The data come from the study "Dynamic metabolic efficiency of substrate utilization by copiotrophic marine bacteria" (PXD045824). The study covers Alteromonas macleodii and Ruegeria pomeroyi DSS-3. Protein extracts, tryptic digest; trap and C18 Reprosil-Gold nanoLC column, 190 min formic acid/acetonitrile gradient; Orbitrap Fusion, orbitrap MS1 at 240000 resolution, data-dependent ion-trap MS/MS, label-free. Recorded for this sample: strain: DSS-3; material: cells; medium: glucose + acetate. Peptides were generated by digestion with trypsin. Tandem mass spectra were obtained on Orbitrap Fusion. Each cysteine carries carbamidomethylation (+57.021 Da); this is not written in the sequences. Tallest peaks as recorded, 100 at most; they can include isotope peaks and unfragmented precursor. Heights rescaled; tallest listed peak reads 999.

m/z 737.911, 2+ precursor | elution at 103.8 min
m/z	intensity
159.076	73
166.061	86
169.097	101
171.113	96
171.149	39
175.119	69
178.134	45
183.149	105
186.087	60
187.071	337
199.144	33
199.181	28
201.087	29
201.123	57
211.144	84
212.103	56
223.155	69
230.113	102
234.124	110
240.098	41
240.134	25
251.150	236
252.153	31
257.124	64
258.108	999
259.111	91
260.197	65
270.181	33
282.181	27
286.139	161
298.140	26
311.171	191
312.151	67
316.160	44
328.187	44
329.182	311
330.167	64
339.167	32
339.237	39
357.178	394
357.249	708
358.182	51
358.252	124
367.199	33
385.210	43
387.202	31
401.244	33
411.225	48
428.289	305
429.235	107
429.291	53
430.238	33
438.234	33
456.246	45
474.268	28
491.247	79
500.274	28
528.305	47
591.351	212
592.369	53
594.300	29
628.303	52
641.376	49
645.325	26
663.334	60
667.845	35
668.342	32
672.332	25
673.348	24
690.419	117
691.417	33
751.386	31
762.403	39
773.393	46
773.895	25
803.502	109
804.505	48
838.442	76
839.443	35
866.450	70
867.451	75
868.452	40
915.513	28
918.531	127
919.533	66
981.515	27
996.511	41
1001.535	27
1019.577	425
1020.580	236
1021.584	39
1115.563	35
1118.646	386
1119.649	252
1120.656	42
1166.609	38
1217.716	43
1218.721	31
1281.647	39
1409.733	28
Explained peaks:
mz,ion
260.197,y2
357.249,y3
428.289,y4
591.351,y5
690.419,y6
803.502,y7
918.531,y8
1019.577,y9
1118.646,y10
1217.716,y11
187.071,b2
258.108,b3
357.178,b4
456.246,b5
339.237,y3-H2O
240.098,b3-H2O
339.167,b4-H2O
438.234,b5-H2O
159.076,a2
230.113,a3
329.182,a4
169.097,AP internal
171.113,AV internal
171.149,VV-CO internal
183.149,PL-CO internal
199.144,VV internal
201.123,VT internal
211.144,PL internal
270.181,AVV internal
282.181,APL internal
286.139,DAV internal
328.187,DLV internal
330.167,TDL internal
385.210,DAVV internal
429.235,VTDL internal
259.111,b3 isotope
358.182,b4 isotope
358.252,y3 isotope
429.291,y4 isotope
430.238,VTDL internal isotope
691.417,y6 isotope
804.505,y7 isotope
919.533,y8 isotope
1020.580,y9 isotope
1021.584,y9 2nd isotope
1119.649,y10 isotope
1120.656,y10 2nd isotope
1218.721,y11 isotope
Top hit: ADAVVTDLVYAPLK
Assignment confidence: almost certain, 99%
PTMs: none
Explained intensity: 73%
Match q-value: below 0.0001
Protein: Shikimate dehydrogenase (NADP(+)) (aroE, Q5LLN1)
Protein positions: 215-228
Observed mass: 1473.807 Da
Order not shown by the fragments: A1-D2, L13-K14
Likely also present: LHPAFANLTEAEMIKDGLSAPLHSGAEK, charge 4, m/z 737.63; its peaks: b2 251.150, y5 491.247, y6 628.303, b7 751.386, y8 838.442, y10 996.511, y13 1281.647, y14 1409.733